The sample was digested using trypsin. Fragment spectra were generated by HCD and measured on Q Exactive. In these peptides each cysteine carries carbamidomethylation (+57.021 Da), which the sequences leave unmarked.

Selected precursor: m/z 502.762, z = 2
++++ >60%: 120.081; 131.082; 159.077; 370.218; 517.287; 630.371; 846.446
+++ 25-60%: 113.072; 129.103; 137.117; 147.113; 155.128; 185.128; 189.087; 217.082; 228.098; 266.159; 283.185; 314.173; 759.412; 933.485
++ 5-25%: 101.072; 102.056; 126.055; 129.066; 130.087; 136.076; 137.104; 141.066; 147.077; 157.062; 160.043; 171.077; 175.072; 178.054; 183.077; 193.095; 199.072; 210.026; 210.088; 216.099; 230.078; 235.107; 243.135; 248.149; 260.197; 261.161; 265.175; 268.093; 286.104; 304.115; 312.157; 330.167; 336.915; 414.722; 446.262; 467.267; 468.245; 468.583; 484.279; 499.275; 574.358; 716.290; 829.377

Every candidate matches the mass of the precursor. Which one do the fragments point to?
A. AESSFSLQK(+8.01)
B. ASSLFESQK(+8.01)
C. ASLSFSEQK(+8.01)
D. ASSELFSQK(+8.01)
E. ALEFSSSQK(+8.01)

It's D: ASSELFSQK(+8.01). Matched b and y fragment ions: 4 for A, 7 for B, 5 for C, 9 for D and 6 for E.

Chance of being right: 99%
Identified fragments: imm Q = 101.072 | imm E = 102.056 | imm F = 120.081 | a2 = 131.082 | y1-H2O = 137.117 | b2-H2O = 141.066 | int SS-CO = 147.077 | y1 = 155.128 | int SS-H2O = 157.062 | b2 = 159.077 | int SS = 175.072 | int SE-CO = 189.087 | int SE-H2O = 199.072 | int SQ = 216.099 | int SE = 217.082 | b3-H2O = 228.098 | int FS = 235.107 | int EL = 243.135 | int LF = 261.161 | y2-H2O = 265.175 | y2-NH3 = 266.159 | y2 = 283.185 | int SSE-H2O = 286.104 | int SSE = 304.115 | int SEL-H2O = 312.157 | int SEL = 330.167 | y3 = 370.218 | y7-H2O²⁺ = 414.722 | y4-H2O = 499.275 | y4 = 517.287 | y5 = 630.371 | y6 = 759.412 | y7 = 846.446 | y8 = 933.485